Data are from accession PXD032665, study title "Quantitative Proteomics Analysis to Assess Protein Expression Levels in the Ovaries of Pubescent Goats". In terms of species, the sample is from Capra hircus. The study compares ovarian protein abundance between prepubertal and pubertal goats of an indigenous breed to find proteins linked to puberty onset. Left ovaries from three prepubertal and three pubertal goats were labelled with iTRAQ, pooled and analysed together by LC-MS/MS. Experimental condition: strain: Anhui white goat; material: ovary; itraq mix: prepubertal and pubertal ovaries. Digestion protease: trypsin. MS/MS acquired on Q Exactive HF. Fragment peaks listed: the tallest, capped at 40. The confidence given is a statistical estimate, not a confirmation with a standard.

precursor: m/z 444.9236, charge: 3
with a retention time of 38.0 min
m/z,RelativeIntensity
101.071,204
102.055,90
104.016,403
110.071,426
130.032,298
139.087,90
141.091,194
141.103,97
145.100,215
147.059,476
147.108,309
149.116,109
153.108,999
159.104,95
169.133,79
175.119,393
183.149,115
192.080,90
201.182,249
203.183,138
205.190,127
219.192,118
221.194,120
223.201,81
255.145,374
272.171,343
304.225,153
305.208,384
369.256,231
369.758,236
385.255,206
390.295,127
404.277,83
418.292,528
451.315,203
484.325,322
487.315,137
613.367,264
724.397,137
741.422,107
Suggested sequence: (itraq8)-IC(pam)QEVLPR - 90%
PTMs: an iTRAQ 8-plex tag on the N-terminus and propionamide on C2; Molecular formula: C51[13C]7H101N16[15N]O16S; Theoretical neutral mass: 1331.7538 Da; Mass error: -3.6 ppm; Share of listed intensity explained: 32%; Measured neutral mass: 1331.749 Da; Residues whose order the peaks leave open: none
Annotation: 418.292 b1, 175.119 y1, 255.145 y2-NH3, 272.171 y2, 484.325 y4, 613.367 y5, 385.255 y3, 101.071 imm(Q), 724.397 y6-NH3, 741.422 y6, 102.055 imm(E)